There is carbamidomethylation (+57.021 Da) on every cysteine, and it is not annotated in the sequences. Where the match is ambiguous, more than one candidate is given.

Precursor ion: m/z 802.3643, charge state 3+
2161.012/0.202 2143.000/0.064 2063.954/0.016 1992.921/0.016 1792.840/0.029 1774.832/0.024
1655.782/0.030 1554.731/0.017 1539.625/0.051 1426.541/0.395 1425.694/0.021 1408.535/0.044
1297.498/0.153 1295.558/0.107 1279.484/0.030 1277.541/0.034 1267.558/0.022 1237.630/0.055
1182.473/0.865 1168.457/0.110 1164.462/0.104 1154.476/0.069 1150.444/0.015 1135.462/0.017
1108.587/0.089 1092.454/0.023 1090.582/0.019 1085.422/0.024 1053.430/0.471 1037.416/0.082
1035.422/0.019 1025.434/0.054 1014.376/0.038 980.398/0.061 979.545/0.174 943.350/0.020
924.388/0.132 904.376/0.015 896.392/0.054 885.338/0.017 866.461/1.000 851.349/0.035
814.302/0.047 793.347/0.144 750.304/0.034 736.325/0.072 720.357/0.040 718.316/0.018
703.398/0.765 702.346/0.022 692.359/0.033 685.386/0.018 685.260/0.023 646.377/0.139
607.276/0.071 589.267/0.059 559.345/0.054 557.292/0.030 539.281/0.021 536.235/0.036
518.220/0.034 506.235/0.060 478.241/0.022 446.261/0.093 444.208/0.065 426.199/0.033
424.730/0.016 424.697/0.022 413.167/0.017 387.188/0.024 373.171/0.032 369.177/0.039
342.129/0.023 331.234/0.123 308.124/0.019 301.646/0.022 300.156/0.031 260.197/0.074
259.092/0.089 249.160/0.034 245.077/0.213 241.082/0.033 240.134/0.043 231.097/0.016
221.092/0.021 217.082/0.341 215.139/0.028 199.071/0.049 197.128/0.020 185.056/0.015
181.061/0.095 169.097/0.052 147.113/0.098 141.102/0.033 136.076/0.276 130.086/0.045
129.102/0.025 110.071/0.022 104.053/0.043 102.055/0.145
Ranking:
1. DEPAAEHTEGMEEIYGSLDAIK (99%)
Molecular formula: C102H157N25O40S
Mass error: -1.2 ppm
Bonds covered: 19 of 21
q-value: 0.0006
Cleavage: one end was not made by the enzyme
Order taken from the database: D1-E2, A5-E6
Annotated peaks: 147.113 (y1) | 260.197 (y2) | 331.234 (y3) | 446.261 (y4) | 559.345 (y5) | 646.377 (y6) | 703.398 (y7) | 866.461 (y8) | 979.545 (y9) | 1108.587 (y10) | 1237.630 (y11) | 1425.694 (y13) | 1554.731 (y14) | 1655.782 (y15) | 1792.840 (y16) | 1992.921 (y18) | 2063.954 (y19) | 2161.012 (y20) | 245.077 (b2) | 342.129 (b3) | 413.167 (b4) | 750.304 (b7) | 851.349 (b8) | 980.398 (b9) | 1037.416 (b10) | 1168.457 (b11) | 1297.498 (b12) | 1426.541 (b13) | 1539.625 (b14) | 129.102 (y1-H2O) | 130.086 (y1-NH3) | 685.386 (y7-H2O) | 424.730 (y8-H2O 2+) | 1090.582 (y10-H2O) | 1774.832 (y16-H2O) | 2143.000 (y20-H2O) | 1150.444 (b11-H2O) | 1279.484 (b12-H2O) | 1408.535 (b13-H2O) | 217.082 (a2) | 141.102 (PA-CO internal) | 169.097 (PA internal) | 221.092 (YG internal) | 231.097 (TE internal) | 240.134 (PAA internal) | 241.082 (EE-H2O internal) | 259.092 (EE internal) | 300.156 (LDA internal) | 308.124 (YGS internal) | 369.177 (EPAA internal) | 373.171 (GSLD internal) | 387.188 (SLDA internal) | 506.235 (PAAEH internal) | 102.055 (imm E) | 104.053 (imm M) | 110.071 (imm H) | 136.076 (imm Y)

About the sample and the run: Sampled organism(s): Xenopus laevis. The sample: material: calvaria bone (frontoparietal); time: stage NF60 (metamorphic tadpole). Peptides were generated by digestion with trypsin. The instrument in this experiment was Q Exactive HF-X. Multiply charged fragments may be listed at their singly charged m/z, since the data were charge-deconvoluted.